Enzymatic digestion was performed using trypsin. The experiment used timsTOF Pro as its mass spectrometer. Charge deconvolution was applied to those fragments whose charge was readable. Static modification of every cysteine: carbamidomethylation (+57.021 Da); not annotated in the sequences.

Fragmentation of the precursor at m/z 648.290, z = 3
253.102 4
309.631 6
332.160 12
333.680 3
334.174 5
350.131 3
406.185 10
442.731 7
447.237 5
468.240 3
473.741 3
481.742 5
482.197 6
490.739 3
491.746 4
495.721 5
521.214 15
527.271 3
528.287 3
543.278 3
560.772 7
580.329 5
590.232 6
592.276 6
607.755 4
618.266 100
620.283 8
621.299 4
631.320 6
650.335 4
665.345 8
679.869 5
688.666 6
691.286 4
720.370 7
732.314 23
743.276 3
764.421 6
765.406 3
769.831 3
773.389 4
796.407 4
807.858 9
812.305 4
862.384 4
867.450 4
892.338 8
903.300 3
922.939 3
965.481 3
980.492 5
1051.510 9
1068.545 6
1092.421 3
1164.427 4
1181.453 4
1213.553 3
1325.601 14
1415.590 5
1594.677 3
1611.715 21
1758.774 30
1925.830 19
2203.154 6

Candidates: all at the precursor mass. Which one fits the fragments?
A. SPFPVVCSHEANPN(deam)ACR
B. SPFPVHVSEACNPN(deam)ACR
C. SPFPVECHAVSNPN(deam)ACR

Chosen: B (SPFPVHVSEACNPN(deam)ACR). For the b and y ions, the match counts are 11 for A, 20 for B and 11 for C.

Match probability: 98%
Peak labels: 309.63: y5++; 332.16: b3; 406.19: y3; 481.74: b9-H2O++; 482.20: y8++; 490.74: b9++; 521.21: y4; 528.29: b5; 590.23: y10++; 618.27: y5; 665.35: b6; 732.31: y6; 764.42: b7; 892.34: y7; 980.49: b9; 1051.51: b10; 1092.42: y9; 1325.60: b12; 1415.59: y12; 1594.68: y14-NH3; 1611.72: y14; 1758.77: y15